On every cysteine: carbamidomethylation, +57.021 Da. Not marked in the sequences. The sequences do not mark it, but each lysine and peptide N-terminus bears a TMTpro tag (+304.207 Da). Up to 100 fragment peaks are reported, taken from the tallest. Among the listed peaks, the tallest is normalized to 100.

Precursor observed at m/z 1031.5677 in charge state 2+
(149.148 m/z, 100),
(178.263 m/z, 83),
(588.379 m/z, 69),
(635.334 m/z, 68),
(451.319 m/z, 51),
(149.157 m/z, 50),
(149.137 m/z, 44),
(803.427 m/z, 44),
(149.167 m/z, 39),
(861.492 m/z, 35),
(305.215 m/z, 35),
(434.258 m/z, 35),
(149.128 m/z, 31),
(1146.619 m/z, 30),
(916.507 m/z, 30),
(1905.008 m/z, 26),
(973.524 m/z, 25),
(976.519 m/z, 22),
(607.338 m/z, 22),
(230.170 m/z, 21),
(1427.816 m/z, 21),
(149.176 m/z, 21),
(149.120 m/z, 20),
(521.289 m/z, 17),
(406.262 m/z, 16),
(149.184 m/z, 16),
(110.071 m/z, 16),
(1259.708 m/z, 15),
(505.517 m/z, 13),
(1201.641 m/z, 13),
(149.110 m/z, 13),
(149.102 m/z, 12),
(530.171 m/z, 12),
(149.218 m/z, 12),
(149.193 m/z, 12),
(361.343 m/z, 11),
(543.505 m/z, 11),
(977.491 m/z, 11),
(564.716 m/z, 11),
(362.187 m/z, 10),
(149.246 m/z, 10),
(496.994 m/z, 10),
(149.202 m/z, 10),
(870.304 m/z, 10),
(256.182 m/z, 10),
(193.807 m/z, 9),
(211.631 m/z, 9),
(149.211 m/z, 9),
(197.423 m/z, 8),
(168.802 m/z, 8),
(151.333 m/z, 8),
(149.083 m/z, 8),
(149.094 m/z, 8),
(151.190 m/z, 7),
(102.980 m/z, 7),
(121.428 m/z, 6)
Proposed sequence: ESNPALGIDCLHK
P(correct): 99%
Formula: C77[13C]14H150N20[15N]4O27S | Calculated mass: 2061.1174 Da | Precursor error: +1.7 ppm | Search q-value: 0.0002 | Species: Mus musculus | Observed mass: 2061.121 Da | Order not shown by the fragments: P4-A5, C10-L11
What each peak is: immonium H 110.071 | intact tag 305.215 | a1 406.262 | b1 434.258 | y1 451.319 | b2 521.289 | y2 588.379 | a3 607.338 | b3 635.334 | b5 803.427 | y4 861.492 | b6 916.507 | b7 973.524 | y5 976.519 | y7 1146.619 | b9 1201.641 | y8 1259.708 | y10 1427.816

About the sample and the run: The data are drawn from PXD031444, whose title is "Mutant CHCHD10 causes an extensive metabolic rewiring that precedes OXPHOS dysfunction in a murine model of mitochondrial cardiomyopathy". The material is from Mus musculus. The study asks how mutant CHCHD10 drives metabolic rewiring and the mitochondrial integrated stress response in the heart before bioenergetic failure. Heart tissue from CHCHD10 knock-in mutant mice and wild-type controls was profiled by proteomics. Enzyme used for proteolysis: trypsin. Instrument = Orbitrap Fusion Lumos; fragmentation = HCD.